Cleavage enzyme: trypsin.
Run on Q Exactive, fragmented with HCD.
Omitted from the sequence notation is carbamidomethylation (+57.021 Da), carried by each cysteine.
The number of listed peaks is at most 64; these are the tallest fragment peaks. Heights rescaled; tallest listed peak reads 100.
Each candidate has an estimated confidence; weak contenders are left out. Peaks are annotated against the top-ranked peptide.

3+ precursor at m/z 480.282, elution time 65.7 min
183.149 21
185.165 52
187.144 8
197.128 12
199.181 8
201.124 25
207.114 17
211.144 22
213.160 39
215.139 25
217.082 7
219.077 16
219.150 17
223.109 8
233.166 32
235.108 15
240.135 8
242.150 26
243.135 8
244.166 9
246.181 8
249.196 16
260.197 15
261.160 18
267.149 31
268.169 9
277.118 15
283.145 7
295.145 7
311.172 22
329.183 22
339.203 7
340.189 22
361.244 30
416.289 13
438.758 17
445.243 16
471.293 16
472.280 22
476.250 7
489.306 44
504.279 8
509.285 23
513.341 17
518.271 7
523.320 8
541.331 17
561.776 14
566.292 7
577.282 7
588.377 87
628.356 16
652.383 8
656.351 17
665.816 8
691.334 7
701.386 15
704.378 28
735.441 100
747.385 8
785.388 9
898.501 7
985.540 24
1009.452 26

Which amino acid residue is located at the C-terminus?
It is lysine (K).

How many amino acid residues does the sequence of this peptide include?
A total of 12 residues.

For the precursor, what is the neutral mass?
A neutral mass of 1437.824 Da follows from (m/z − 1.00728) × 3.

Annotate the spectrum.
735.441 -> y6, 588.377 -> y5, 185.165 -> a2, 489.306 -> y4, 213.160 -> b2, 361.244 -> y3, 985.540 -> y8, 311.172 -> IQS-H2O internal, 472.280 -> y4-NH3, 329.183 -> IQS internal, 541.331 -> b5, 513.341 -> a5, 471.293 -> y4-H2O, 260.197 -> y2, 523.320 -> b5-H2O, 476.250 -> FVQT internal, 898.501 -> y7

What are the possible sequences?
1) LVIQSYFVQTLK | 0.99

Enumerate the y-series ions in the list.
y2, y3, y4, y5, y6, y7 and y8.

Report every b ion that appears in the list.
b2 and b5.

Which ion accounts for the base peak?
m/z 735.441 represents y6, namely the last 6 residues (FVQTLK), charge 1+.